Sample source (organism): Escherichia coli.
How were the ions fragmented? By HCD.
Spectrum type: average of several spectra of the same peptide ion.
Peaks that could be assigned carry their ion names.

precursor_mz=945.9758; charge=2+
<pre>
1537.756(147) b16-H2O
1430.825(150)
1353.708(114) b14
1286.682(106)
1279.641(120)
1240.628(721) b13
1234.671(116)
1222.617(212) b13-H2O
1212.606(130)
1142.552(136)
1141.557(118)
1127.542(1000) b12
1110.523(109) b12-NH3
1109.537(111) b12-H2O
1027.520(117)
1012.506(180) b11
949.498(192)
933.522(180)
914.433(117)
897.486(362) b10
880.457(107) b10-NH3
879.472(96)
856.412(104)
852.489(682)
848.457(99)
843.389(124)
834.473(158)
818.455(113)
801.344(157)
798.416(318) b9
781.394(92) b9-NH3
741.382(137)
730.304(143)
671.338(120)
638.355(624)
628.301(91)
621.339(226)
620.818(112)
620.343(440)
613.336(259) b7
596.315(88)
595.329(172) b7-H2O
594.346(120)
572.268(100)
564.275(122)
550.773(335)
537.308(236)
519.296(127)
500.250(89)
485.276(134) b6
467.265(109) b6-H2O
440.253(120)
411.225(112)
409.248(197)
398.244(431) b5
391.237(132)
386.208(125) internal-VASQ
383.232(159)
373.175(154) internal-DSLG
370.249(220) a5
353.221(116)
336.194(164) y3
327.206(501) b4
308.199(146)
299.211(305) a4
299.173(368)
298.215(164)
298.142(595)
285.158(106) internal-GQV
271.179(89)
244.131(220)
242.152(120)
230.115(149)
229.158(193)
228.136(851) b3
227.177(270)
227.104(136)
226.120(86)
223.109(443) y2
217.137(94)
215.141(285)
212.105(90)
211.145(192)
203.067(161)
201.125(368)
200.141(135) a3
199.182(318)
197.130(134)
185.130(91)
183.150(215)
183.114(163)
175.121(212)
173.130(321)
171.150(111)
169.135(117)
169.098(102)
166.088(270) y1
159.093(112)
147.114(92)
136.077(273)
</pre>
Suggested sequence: AGVVASQGQVDDLLDSLGF - 99%
Intensity explained: 38% | Residues whose order the peaks leave open: A1-V3, G8-Q9, D15-S16